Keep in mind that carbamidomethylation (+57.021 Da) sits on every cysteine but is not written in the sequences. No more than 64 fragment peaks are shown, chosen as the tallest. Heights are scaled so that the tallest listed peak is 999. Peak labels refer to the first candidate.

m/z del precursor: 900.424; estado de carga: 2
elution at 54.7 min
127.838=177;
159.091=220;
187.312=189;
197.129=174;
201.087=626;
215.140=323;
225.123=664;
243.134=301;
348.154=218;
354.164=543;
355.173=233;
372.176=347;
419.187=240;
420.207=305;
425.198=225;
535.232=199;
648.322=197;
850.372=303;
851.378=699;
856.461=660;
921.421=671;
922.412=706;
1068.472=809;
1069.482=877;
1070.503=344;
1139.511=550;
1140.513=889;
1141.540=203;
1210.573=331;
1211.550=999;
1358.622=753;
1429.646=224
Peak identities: 1069.482 = y10 13C, 1068.472 = y10, 921.421 = y9, 225.123 = b2-H2O, 201.087 = EA internal, 1139.511 = y11, 354.164 = b3-H2O, 372.176 = b3, 1210.573 = y12, 215.140 = a2, 420.207 = y4, 850.372 = y8, 243.134 = b2, 425.198 = b4-H2O, 348.154 = EAF internal, 535.232 = y5, 648.322 = y6
ID: ELEAFAAFASDLDDASK
Reliability: near certain
PTMs: none
Calculated monoisotopic mass: 1798.8261 Da
Bond coverage: 10 of 16
Protein's organism: Amycolatopsis mediterranei
Neutral mass: 1798.833 Da

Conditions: Derived from Amycolatopsis mediterranei S699. Sample details: material: cells. Cleavage enzyme: trypsin. Source instrument: Q Exactive.